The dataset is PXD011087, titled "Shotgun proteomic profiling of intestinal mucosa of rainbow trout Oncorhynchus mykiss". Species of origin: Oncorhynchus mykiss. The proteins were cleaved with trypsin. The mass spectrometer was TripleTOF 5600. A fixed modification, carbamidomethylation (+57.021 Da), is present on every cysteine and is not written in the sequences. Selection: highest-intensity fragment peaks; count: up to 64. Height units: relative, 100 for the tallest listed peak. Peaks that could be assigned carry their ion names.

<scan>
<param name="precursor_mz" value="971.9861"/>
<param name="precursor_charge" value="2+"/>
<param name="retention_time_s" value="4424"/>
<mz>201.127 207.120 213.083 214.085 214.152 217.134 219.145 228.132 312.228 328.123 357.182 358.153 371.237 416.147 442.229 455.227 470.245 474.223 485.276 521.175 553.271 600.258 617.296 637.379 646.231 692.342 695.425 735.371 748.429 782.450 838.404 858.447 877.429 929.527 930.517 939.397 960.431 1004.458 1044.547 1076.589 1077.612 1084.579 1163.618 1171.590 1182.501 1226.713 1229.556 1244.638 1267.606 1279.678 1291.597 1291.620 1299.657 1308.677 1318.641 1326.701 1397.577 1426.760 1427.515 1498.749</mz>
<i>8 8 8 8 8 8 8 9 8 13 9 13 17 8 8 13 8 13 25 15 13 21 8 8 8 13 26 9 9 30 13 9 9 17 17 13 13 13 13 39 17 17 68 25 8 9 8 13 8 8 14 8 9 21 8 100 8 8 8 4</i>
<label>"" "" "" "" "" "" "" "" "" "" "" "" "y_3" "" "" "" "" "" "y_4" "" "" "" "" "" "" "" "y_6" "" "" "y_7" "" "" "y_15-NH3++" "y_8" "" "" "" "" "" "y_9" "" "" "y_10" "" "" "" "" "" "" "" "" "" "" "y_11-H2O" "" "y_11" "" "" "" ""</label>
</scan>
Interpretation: ATETDVYSFFSPLNPVR
How sure: confident
Modifications: none; Calculated mass: 1941.9472 Da; Error: +5.4 ppm; Cleavages seen: 8 of 16